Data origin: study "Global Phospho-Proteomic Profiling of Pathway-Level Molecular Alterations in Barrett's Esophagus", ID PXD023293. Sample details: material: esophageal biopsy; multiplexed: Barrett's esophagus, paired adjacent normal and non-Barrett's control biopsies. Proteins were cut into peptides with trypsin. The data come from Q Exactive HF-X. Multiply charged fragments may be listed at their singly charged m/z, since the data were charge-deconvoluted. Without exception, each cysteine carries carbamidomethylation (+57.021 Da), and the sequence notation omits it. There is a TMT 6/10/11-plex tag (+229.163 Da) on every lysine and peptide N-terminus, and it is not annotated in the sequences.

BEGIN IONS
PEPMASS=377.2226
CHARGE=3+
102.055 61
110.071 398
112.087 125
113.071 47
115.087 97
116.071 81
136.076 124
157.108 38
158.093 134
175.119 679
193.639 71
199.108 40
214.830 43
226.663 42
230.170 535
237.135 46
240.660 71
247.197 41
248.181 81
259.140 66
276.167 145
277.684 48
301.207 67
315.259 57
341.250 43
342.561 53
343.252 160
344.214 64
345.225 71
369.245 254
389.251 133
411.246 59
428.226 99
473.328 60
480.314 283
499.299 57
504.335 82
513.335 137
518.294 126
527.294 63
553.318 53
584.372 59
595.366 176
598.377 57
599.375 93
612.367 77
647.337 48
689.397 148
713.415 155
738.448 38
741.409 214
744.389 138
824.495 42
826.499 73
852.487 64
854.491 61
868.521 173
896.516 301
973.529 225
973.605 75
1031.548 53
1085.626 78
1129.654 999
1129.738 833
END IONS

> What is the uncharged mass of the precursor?
(m/z − 1.00728) × 3 = 1128.646 Da.

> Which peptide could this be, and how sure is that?
* RPEEITR [99%]

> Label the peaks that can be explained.
parent+ = 1129.654 | y1+ = 175.119 | intact tag = 230.170 | b4+ = 741.409 | a4+ = 713.415 | y2+ = 276.167 | y6+ = 744.389 | y1-NH3+ = 158.093 | y3+ = 389.251 | y4+ = 518.294 | immonium R-NH3 = 112.087 | b3+ = 612.367 | a5+ = 826.499 | b1++ = 193.639 | y2-NH3+ = 259.140 | b5+ = 854.491 | immonium E = 102.055 | a3+ = 584.372 | y5+ = 647.337 | y1-H2O+ = 157.108

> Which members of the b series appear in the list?
b1, b3, b4 and b5.

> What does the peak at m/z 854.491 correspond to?
The peak at m/z 854.491 comes from b5+, that is, the first 5 residues (RPEEI), charge 1+.

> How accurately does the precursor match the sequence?
Taking 377.2224 as the calculated m/z, the error equals +0.5 ppm.